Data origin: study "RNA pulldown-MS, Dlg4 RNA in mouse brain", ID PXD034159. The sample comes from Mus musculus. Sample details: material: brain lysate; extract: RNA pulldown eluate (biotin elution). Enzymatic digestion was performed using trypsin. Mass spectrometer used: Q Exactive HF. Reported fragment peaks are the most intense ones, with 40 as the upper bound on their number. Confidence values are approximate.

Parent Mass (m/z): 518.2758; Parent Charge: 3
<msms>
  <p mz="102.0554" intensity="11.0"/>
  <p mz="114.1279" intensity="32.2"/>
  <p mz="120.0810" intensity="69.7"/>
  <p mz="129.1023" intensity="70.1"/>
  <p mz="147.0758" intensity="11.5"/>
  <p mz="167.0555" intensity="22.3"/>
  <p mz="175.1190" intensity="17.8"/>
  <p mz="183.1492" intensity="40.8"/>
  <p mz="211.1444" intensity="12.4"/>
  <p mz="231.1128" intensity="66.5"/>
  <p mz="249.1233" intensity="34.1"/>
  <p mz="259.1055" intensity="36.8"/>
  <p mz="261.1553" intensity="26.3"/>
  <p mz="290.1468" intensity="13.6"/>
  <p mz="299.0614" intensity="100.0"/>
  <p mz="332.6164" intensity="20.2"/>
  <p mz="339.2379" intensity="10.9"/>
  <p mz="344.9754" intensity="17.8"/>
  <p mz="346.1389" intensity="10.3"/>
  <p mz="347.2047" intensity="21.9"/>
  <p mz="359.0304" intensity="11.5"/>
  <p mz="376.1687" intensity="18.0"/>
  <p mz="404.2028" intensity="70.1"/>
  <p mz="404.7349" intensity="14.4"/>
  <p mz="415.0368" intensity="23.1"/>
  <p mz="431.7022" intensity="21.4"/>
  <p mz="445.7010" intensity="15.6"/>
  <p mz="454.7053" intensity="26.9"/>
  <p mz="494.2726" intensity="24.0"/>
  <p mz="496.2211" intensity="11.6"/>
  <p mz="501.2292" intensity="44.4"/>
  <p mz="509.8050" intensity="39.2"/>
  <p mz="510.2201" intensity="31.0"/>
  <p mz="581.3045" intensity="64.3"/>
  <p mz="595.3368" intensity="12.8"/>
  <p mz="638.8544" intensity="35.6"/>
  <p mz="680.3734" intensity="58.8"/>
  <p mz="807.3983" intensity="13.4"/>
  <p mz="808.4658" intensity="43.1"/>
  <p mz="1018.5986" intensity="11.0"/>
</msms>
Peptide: EFSGNPIKVSFATR - confident, 99%
Mods: none | Formula: C70H109N19O21 | Calculated mass: 1551.8045 Da | Precursor error: +0.7 ppm | Explained intensity: 46% | Cleavages seen: 9 of 13 | Observed mass: 1551.806 Da | Order not fixed by the main ion series: E1-F2, G4-N5, P6-I7, A12-T13
Fragment annotation:
102.0554 → a1
120.0810 → immonium F
175.1190 → y1
183.1492 → internal-PI-CO
211.1444 → internal-PI
249.1233 → a2
259.1055 → b2-H2O
339.2379 → internal-PIK
346.1389 → b3-H2O
347.2047 → y3
404.7349 → y7 2+
494.2726 → y4
509.8050 → y9 2+
581.3045 → y5
595.3368 → y11 2+
638.8544 → y12 2+
680.3734 → y6
808.4658 → y7
1018.5986 → y9